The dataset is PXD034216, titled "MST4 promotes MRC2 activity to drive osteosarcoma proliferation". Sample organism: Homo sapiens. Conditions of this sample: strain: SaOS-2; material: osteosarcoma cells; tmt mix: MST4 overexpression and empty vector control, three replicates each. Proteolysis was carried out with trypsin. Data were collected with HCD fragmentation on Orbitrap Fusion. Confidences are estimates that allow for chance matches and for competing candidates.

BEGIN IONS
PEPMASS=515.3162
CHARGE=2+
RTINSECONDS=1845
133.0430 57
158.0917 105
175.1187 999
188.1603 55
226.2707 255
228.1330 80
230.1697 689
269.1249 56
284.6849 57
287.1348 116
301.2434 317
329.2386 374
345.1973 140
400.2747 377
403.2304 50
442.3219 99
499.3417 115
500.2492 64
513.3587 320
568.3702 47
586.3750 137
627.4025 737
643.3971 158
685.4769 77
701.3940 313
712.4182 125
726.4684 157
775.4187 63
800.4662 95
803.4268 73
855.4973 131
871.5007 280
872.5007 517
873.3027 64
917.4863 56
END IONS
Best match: (+229.16)-VALNVER (confident)
PTMs: a TMT 6/10/11-plex tag on the N-terminus
Chemical formula: C42[13C]4H81N12[15N]O13
Precursor mass error: -0.3 ppm
Intensity explained: 64%
Bonds covered: 6 of 6
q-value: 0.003
Taxon: Homo sapiens
Observed mass: 1028.618 Da
What each peak is: 175.1187 = y1 | 403.2304 = y3 | 701.3940 = y6 | 329.2386 = b1 | 400.2747 = b2 | 513.3587 = b3 | 627.4025 = b4 | 726.4684 = b5 | 158.0917 = y1-NH3 | 287.1348 = y2-NH3 | 500.2492 = y4-NH3 | 301.2434 = a1 | 228.1330 = int(LN) | 230.1697 = whole tag